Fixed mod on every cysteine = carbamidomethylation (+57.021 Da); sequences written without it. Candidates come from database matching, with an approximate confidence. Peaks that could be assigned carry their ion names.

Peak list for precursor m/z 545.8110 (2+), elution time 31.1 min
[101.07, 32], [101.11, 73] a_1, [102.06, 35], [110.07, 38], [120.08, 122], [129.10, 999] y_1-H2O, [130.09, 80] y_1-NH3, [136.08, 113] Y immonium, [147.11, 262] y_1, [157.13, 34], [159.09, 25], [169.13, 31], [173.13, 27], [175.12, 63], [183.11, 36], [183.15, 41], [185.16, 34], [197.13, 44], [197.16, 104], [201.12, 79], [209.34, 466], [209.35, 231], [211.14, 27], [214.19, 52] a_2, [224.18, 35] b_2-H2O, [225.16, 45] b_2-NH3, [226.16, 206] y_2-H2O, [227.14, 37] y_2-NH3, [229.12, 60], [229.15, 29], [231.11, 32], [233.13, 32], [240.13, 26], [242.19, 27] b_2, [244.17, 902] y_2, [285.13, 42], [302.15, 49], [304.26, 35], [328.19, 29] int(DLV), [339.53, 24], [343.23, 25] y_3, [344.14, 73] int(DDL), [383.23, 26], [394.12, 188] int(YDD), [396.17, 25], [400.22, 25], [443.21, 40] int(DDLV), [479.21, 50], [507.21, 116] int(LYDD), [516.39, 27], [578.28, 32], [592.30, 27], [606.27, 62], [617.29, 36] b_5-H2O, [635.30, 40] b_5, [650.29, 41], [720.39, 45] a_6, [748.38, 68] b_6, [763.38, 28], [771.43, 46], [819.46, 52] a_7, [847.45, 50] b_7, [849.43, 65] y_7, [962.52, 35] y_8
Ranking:
1) KLYDDLVPK	very high, 99%
Modifications: none
Calculated monoisotopic mass: 1089.6070 Da
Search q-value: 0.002
Observed mass: 1089.607 Da

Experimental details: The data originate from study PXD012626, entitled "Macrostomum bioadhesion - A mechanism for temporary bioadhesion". Sample species: Macrostomum lignano. Sample details: strain: DV1. The peptides result from digestion with trypsin. Fragment spectra were generated by HCD and measured on Q Exactive.